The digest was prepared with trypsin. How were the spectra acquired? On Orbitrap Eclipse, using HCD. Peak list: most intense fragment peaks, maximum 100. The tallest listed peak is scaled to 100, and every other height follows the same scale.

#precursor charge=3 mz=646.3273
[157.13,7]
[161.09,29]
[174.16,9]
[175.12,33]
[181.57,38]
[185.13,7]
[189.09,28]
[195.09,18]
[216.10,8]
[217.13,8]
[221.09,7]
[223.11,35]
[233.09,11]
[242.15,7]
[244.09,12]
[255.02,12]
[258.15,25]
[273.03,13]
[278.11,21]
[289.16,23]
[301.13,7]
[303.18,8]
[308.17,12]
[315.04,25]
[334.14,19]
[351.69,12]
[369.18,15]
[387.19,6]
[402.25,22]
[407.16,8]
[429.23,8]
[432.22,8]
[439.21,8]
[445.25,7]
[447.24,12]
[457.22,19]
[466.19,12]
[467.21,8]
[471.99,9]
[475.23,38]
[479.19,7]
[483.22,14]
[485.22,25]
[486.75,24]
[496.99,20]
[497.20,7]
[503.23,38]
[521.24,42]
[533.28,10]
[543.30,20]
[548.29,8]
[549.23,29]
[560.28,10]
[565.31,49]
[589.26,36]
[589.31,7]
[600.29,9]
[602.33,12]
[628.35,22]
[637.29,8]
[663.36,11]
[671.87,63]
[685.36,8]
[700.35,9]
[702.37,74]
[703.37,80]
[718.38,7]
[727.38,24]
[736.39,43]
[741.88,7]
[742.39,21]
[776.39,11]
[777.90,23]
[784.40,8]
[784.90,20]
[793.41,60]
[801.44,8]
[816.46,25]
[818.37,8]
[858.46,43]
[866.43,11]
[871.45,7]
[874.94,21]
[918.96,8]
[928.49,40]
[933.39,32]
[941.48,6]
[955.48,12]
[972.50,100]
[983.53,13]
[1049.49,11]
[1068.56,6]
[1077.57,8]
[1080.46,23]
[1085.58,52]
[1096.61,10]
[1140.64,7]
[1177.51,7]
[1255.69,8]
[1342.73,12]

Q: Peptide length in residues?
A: Residues: 16.

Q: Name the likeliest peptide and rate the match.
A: TSYNESK(ac)INGVHYINR
Probability: 99%

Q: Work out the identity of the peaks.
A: 972.50 is y_8, 702.37 is y_5, 671.87 is y_11²⁺, 793.41 is y_13²⁺, 1085.58 is y_9, 565.31 is y_4, 858.46 is y_7, 736.39 is y_12²⁺, 175.12 is y_1, 161.09 is a_2, 189.09 is b_2, 258.15 is int. SK(ac), 727.38 is y_12-H2O²⁺, 486.75 is y_8²⁺, 289.16 is y_2, 628.35 is y_10²⁺, 402.25 is y_3, 874.94 is y_14²⁺, 278.11 is int. YN, 784.90 is y_13-NH3²⁺, 543.30 is y_9²⁺, 457.22 is int. GVHY, 334.14 is b_3-H2O, 369.18 is int. ESK(ac)-H2O, 1342.73 is y_11, 466.19 is b_4, 244.09 is int. NE, 955.48 is y_8-NH3, 351.69 is y_5²⁺, 663.36 is y_11-NH3²⁺, 866.43 is y_14-NH3²⁺, 801.44 is y_6, 548.29 is y_4-NH3, 1255.69 is y_10, 216.10 is int. NE-CO, 407.16 is int. YNE, 301.13 is int. HY, 387.19 is int. ESK(ac), 1068.56 is y_9-NH3

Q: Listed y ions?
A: y1, y2, y3, y4, y5, y6, y7, y8, y9, y10, y11, y12, y13 and y14.

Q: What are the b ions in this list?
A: b2 and b4.